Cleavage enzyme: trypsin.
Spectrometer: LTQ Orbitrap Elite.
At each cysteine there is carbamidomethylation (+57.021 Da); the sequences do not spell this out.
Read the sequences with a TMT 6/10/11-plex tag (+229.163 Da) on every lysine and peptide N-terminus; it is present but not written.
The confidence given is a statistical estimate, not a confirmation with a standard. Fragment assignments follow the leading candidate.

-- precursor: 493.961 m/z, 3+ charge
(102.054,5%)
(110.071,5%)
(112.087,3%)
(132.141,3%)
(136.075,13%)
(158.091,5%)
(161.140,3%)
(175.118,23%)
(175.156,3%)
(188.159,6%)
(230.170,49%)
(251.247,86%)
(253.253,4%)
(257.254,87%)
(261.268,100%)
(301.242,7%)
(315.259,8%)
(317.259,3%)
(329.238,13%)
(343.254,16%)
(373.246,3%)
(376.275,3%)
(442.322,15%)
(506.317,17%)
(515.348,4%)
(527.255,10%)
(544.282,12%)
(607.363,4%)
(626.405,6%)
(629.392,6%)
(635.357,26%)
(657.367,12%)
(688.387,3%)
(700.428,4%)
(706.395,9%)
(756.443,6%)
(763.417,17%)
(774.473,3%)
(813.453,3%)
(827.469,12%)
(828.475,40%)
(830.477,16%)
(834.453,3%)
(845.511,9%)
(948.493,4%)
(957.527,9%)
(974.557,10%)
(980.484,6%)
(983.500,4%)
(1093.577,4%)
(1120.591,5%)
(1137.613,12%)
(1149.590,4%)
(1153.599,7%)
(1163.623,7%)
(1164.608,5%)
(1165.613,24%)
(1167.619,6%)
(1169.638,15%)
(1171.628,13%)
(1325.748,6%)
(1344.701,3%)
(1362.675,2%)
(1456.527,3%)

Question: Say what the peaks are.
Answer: 175.118 is y1+ +R; 774.473 is y5+; 845.511 is y6+ +A; 974.557 is y7+ +E; 1137.613 is y8+ +Y; 343.254 is b1+ +L; 506.317 is b2+ +Y; 635.357 is b3+ +E; 706.395 is b4+ +A; 763.417 is b5+ +G; 834.453 is b6+ +A; 948.493 is b7+ +N; 158.091 is y1-NH3+; 515.348 is y2-NH3+; 629.392 is y3-NH3+; 700.428 is y4-NH3+; 957.527 is y7-NH3+; 1120.591 is y8-NH3+; 688.387 is b4-H2O+; 315.259 is a1+; 607.363 is a3+; 102.054 is E immonium; 112.087 is R-NH3 immonium; 136.075 is Y immonium; 230.170 is tag ion

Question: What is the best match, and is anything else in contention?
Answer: LYEAGANKR (near certain)